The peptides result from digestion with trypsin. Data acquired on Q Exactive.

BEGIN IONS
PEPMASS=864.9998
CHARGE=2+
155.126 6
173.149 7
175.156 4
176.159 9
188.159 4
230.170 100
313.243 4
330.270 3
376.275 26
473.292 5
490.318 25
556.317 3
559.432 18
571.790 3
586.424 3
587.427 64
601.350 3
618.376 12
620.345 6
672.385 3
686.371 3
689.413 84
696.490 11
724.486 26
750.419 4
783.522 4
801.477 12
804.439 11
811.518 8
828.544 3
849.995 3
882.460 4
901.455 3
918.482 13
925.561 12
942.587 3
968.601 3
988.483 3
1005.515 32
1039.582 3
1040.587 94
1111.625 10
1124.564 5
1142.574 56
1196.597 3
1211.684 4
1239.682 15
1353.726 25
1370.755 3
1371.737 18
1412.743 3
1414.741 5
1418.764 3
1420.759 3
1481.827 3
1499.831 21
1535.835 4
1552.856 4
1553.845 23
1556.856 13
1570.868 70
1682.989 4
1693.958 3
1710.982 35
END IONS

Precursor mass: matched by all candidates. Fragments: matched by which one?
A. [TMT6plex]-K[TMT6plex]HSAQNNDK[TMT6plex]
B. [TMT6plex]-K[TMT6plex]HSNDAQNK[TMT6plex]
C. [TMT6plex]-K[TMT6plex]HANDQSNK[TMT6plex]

Answer: B

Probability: 0.99
Assignments: {"y1": 376.275, "y2": 490.318, "y3": 618.376, "y4": 689.413, "y5": 804.439, "y6": 918.482, "y7": 1005.515, "y8": 1142.574, "y8(2+)": 571.790, "b1": 587.427, "b2": 724.486, "b3": 811.518, "b4": 925.561, "b5": 1040.587, "b6": 1111.625, "b6(2+)": 556.317, "b7": 1239.682, "b7(2+)": 620.345, "b8": 1353.726, "y2-17": 473.292, "y3-17": 601.350, "y4-17": 672.385, "y6-17": 901.455, "y7-17": 988.483, "y8-18": 1124.564, "a1": 559.432, "a2": 696.490, "a3": 783.522, "a7": 1211.684, "cleaved tag": 230.170}